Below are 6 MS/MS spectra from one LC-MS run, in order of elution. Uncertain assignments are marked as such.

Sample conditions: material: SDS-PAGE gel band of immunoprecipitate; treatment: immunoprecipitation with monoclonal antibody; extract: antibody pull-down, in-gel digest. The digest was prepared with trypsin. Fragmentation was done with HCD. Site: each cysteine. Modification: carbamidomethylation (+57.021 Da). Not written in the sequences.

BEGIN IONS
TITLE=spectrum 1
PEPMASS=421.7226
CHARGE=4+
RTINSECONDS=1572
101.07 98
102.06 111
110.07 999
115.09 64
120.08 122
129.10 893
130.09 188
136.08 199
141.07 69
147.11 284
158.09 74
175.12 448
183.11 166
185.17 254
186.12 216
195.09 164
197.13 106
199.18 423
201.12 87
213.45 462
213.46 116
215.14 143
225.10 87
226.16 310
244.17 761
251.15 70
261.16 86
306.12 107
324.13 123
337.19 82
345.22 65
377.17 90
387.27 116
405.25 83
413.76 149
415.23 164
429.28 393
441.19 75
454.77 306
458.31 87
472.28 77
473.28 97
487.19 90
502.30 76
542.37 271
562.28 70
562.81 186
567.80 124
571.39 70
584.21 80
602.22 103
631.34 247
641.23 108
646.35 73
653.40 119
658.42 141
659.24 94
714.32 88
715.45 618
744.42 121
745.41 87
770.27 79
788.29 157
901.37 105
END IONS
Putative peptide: IIEGHYN[+0.9840]GEQLGKPK
Match probability: 85%
Modified residues: deamidation on N7 | Calculated monoisotopic mass: 1682.8628 Da
Peak identities: 147.11: y1 +K; 244.17: y2 +P; 429.28: y4 +GK; 542.37: y5 +L; 129.10: y1-H2O; 130.09: y1-NH3; 226.16: y2-H2O; 653.40: y6-NH3; 199.18: a2; 306.12: internal EGH-H2O; 324.13: internal EGH; 487.19: internal EGHY; 101.07: imm(Q); 102.06: imm(E); 110.07: imm(H); 136.08: imm(Y)

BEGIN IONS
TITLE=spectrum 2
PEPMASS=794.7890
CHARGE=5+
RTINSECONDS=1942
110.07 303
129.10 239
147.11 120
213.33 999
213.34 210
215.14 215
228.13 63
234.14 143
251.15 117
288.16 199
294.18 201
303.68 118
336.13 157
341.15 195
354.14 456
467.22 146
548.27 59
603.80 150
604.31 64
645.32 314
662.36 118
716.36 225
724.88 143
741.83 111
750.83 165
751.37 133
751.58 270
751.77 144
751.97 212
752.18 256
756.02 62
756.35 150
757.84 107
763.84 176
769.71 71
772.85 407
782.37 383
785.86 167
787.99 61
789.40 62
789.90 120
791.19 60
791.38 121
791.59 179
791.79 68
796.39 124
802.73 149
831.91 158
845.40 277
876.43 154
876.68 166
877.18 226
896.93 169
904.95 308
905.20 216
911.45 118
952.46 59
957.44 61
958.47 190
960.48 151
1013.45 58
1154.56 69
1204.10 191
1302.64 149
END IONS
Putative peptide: SEHLSVRPQTALEEN[+0.9840]ETQKEVPQDQHLEAPADQSK
Match probability: 75%
Peak identities: 147.11: y1 +K; 234.14: y2 +S; 548.27: y5 +ADQ; 645.32: y6 +P; 716.36: y7 +A; 845.40: y8 +E; 782.37: y14++; 831.91: y15++ +V; 960.48: y17++ +KE; 751.58: y33^5; 354.14: b3 +SEH; 467.22: b4 +L; 724.88: b13++; 789.40: b14++ +E; 1154.56: b20++; 1204.10: b21++ +V; 129.10: y1-H2O; 603.80: y11-NH3++; 336.13: b3-H2O; 791.19: prec-H2O^5; 791.38: prec-NH3^5; 341.15: internal PQD; 110.07: imm(H); 751.77: y33^5 isotope; 751.97: y33^5 2nd isotope; 752.18: y33^5 3rd isotope; 791.59: prec-NH3^5 isotope; 791.79: prec-NH3^5 2nd isotope

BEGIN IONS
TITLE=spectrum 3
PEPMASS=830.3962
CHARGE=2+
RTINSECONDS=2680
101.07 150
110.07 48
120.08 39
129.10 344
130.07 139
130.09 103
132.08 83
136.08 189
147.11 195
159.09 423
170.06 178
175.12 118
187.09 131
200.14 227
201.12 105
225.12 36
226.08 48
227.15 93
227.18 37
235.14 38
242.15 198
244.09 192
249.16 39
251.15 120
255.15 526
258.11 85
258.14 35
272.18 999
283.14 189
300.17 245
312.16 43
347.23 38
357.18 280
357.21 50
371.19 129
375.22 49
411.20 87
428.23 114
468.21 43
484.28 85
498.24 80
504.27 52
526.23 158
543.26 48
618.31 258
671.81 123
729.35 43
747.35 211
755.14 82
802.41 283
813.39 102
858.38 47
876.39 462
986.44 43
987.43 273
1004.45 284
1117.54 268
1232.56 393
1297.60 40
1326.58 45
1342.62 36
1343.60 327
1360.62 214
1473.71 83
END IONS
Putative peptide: WLQDLQEENES[+27.9949]LK
Match probability: 90%
Modified residues: formylation on S11 | Calculated monoisotopic mass: 1658.7788 Da
Peak identities: 147.11: y1 +K; 375.22: y3 +S[+27.9949]L; 504.27: y4 +E; 618.31: y5 +N; 747.35: y6 +E; 876.39: y7 +E; 1004.45: y8 +Q; 1117.54: y9 +L; 1232.56: y10 +D; 1360.62: y11 +Q; 1473.71: y12 +L; 300.17: b2 +WL; 428.23: b3 +Q; 543.26: b4 +D; 129.10: y1-H2O; 130.09: y1-NH3; 357.21: y3-H2O; 729.35: y6-H2O; 858.38: y7-H2O; 986.44: y8-H2O; 987.43: y8-NH3; 1342.62: y11-H2O; 1343.60: y11-NH3; 671.81: y11-H2O++; 411.20: b3-NH3; 526.23: b4-NH3; 272.18: a2; 242.15: internal LQ; 244.09: internal QD; 258.11: internal QE; 357.18: internal LQD; 371.19: internal LQE; 101.07: imm(Q); 159.09: imm(W)

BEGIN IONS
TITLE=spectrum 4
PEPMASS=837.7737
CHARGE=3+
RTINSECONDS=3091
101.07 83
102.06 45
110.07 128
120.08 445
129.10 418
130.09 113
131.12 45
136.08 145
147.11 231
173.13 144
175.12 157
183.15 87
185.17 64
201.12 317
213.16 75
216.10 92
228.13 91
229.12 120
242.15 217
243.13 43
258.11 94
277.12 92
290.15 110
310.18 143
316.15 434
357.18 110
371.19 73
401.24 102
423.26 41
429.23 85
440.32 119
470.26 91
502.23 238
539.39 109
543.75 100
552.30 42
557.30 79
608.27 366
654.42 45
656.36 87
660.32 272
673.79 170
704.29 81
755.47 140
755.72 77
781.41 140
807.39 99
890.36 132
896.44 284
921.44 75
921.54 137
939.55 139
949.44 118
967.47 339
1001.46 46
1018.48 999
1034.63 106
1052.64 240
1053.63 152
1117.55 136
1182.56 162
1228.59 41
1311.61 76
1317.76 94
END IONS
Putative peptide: KVLVVDTPSIFESQADTQELYK via the M+1 peak
Match probability: 99%
Modified residues: none | Calculated monoisotopic mass: 2509.2952 Da
Peak identities: 147.11: y1 +K; 310.18: y2 +Y; 423.26: y3 +L; 552.30: y4 +E; 781.41: y6 +TQ; 896.44: y7 +D; 967.47: y8 +A; 1182.56: y10 +SQ; 1311.61: y11 +E; 440.32: b4; 539.39: b5 +V; 654.42: b6 +D; 755.47: b7 +T; 939.55: b9 +PS; 1052.64: b10 +I; 129.10: y1-H2O; 130.09: y1-NH3; 921.54: b9-H2O; 1034.63: b10-H2O; 656.36: b12-NH3++; 316.15: internal VDT; 371.19: internal QEL; 101.07: imm(Q); 102.06: imm(E); 120.08: imm(F); 136.08: imm(Y)

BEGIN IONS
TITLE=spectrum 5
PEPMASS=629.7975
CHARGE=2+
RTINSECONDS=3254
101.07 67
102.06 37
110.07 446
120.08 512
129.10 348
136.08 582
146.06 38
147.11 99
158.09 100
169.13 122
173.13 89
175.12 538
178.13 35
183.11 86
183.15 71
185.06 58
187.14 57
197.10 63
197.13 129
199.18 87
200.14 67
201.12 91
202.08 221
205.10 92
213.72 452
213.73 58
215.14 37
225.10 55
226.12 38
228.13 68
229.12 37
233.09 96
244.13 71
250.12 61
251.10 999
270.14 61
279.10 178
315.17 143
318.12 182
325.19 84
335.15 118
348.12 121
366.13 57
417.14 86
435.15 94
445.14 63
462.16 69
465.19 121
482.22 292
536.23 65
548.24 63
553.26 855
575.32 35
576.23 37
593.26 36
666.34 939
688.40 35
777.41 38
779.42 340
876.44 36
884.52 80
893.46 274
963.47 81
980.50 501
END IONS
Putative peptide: N[+0.9840]YSNLLAFCR
Match probability: 98%
Modified residues: deamidation on N1 | Calculated monoisotopic mass: 1257.5812 Da
Peak identities: 175.12: y1 +R; 335.15: y2 +C; 482.22: y3 +F; 553.26: y4 +A; 666.34: y5 +L; 779.42: y6 +L; 893.46: y7 +N; 980.50: y8 +S; 279.10: b2 +N[+0.9840]Y; 366.13: b3 +S; 593.26: b5 +NL; 158.09: y1-NH3; 318.12: y2-NH3; 465.19: y3-NH3; 536.23: y4-NH3; 876.44: y7-NH3; 963.47: y8-NH3; 348.12: b3-H2O; 462.16: b4-H2O; 576.23: b5-NH3; 251.10: a2; 200.14: internal NL-CO; 202.08: internal SN; 228.13: internal NL; 315.17: internal SNL; 120.08: imm(F); 136.08: imm(Y)

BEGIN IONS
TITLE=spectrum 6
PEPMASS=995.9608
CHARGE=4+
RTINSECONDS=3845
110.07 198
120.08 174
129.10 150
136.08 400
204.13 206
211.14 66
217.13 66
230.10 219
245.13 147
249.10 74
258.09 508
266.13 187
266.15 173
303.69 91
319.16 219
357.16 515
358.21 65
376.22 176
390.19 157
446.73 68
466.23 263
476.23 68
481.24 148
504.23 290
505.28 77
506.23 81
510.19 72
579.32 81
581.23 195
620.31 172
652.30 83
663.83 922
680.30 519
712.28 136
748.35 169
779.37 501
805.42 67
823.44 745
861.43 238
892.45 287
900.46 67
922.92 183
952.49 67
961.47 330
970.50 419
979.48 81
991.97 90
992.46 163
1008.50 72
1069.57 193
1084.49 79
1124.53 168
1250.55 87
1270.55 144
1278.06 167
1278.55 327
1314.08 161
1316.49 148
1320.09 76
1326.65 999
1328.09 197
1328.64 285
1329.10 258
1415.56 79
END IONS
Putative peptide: HQDEAVVLSYVNGDRCPPETDDGVPCVFPFIFN[+0.9840]GK via the M+1 peak
Match probability: 90%
Modified residues: deamidation on N33 | Calculated monoisotopic mass: 3978.8193 Da
Peak identities: 204.13: y2 +GK; 319.16: y3 +N[+0.9840]; 466.23: y4 +F; 579.32: y5 +I; 823.44: y7 +PF; 970.50: y8 +F; 1069.57: y9 +V; 1326.65: y11 +PC; 663.83: y11++; 266.13: b2 +HQ; 510.19: b4 +DE; 581.23: b5 +A; 680.30: b6 +V; 779.37: b7 +V; 390.19: b7++; 892.45: b8 +L; 446.73: b8++; 979.48: b9 +S; 1278.06: b23++; 129.10: y1-H2O; 249.10: b2-NH3; 961.47: b9-H2O; 481.24: b9-H2O++; 1124.53: b10-H2O; 652.30: a6; 217.13: internal FP-CO; 230.10: internal CP-CO; 245.13: internal FP; 258.09: internal CP; 357.16: internal VPC; 358.21: internal PFI; 504.23: internal PCVF; 505.28: internal FPFI; 620.31: internal PFIFN[+0.9840]; 748.35: internal PCVFPF; 110.07: imm(H); 120.08: imm(F); 136.08: imm(Y); 1278.55: b23++ isotope